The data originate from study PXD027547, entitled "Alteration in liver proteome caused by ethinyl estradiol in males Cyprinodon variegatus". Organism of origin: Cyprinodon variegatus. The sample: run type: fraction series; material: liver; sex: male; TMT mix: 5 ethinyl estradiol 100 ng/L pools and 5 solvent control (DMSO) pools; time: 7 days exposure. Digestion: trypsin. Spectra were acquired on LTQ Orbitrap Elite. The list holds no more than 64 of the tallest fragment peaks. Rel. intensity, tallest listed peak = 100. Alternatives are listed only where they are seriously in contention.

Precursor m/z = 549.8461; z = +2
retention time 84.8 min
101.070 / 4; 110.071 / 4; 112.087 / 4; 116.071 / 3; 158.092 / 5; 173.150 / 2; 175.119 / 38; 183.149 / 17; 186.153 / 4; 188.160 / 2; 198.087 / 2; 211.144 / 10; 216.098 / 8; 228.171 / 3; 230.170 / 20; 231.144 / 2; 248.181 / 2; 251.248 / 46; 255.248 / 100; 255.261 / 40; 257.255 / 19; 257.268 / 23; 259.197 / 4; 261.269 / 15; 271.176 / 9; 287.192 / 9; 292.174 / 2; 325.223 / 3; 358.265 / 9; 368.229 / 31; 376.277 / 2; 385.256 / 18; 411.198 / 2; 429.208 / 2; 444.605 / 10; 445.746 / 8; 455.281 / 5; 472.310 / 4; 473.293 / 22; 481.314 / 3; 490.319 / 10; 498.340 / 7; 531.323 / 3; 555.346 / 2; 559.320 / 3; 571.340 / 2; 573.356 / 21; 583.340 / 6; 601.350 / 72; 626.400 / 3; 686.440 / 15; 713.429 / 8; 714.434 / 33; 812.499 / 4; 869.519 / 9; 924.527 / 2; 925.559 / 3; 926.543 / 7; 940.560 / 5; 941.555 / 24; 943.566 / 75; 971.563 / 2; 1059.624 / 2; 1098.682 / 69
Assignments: [(175.119, "y1"), (385.256, "y3"), (498.340, "y4"), (626.400, "y5"), (713.429, "y6"), (812.499, "y7"), (287.192, "b1"), (473.293, "b3"), (601.350, "b4"), (714.434, "b5"), (158.092, "y1-NH3"), (271.176, "y2-NH3"), (368.229, "y3-NH3"), (481.314, "y4-NH3"), (455.281, "b3-H2O"), (583.340, "b4-H2O"), (259.197, "a1"), (358.265, "a2"), (573.356, "a4"), (686.440, "a5"), (1098.682, "parent"), (101.070, "immonium Q"), (112.087, "immonium R-NH3"), (230.170, "whole tag")]
Peptide call: (+229.16)-GVSQLPLR [0.99]
Elemental formula: C46[13C]4H88N13[15N]O13
Theoretical neutral mass: 1097.6760 Da
Precursor mass error: +1.5 ppm
Cleavages seen: 6 of 7